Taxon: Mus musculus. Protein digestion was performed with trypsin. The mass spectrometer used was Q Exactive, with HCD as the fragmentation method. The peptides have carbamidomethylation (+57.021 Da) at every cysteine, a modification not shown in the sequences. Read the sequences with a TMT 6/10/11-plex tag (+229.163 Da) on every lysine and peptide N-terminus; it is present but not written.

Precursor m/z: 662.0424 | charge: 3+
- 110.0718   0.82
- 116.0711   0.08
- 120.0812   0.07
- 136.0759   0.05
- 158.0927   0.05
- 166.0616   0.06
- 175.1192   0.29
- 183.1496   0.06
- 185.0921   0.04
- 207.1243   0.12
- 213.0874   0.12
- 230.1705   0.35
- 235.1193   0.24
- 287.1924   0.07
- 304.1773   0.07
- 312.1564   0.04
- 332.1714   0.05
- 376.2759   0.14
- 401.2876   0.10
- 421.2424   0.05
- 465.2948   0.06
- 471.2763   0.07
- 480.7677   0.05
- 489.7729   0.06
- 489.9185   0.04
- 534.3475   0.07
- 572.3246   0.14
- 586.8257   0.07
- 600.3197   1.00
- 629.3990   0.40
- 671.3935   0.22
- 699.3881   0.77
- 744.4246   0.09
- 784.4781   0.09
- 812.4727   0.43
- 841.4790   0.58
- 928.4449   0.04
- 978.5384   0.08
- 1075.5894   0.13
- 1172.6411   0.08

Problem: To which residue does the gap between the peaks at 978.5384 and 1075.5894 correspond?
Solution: The gap equals 97.0510 and corresponds to proline (P), which has a residue mass of 97.0528.

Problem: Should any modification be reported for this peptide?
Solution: None.

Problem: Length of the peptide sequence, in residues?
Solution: 16 amino acid residues.

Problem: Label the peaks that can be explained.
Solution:
175.1192 y1 +R
401.2876 y3 +LL
629.3990 y5 +VE
744.4246 y6 +D
841.4790 y7 +P
421.2424 y7++
978.5384 y8 +H
489.7729 y8++
1075.5894 y9 +P
1172.6411 y10 +P
586.8257 y10++
287.1924 b1 +G
471.2763 b3 +PS
600.3197 b4 +E
699.3881 b5 +V
812.4727 b6 +L
572.3246 b9++ +PPH
158.0927 y1-NH3
480.7677 y8-H2O++
671.3935 a5
784.4781 a6
185.0921 int PS
207.1243 int PH-CO
213.0874 int PD
235.1193 int PH
312.1564 int PDV
332.1714 int PPH
110.0718 imm. H
230.1705 cleaved tag

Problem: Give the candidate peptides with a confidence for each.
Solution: GPSEVLPPHPDVELLR (99%)